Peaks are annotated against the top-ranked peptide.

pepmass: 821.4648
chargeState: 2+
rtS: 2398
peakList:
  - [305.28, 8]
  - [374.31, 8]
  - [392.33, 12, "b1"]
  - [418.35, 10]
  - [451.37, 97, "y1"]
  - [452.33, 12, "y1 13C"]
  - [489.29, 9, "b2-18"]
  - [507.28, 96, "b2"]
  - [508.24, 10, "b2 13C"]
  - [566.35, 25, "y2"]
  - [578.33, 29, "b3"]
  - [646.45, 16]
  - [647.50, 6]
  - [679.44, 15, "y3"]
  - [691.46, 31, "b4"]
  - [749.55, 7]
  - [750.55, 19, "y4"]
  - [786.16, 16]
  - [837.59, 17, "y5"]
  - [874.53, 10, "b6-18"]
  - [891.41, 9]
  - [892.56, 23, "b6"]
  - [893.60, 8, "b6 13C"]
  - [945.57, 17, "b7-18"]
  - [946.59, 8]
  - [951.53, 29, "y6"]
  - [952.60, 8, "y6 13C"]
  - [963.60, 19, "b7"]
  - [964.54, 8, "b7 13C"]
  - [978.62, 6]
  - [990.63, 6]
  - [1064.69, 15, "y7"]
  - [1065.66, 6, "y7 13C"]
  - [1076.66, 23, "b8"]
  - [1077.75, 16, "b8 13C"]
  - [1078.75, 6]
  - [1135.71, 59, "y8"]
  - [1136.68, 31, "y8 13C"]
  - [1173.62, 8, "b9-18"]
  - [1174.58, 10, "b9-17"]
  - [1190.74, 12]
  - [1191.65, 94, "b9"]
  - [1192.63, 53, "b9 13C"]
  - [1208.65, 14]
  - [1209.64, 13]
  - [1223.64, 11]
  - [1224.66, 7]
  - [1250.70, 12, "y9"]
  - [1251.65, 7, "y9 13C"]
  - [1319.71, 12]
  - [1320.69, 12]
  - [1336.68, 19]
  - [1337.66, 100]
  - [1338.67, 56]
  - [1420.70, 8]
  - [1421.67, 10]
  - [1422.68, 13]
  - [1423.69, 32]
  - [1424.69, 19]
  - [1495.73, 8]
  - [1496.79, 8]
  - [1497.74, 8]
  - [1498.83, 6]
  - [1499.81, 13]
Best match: [iTRAQ8plex]-SDALNSAIDK[iTRAQ8plex] (confidence 99%)
Chemical formula: C56[13C]14H120N18[15N]2O24
Calculated mass: 1640.9195 Da
Precursor mass error: -2.7 ppm
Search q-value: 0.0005
Protein: Catenin alpha-1 (Ctnna1, Q5U302)
Residues the ladder does not order: none

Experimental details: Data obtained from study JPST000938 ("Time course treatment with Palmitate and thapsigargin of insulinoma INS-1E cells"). Species: Rattus rattus. Conditions of this sample: material: INS-1E insulinoma cells; strain: INS-1E. The peptides come from proteins digested with trypsin. Fragment spectra were generated by CID and measured on LTQ Orbitrap Velos. MS2 resolution: low (0.5 m/z tolerance).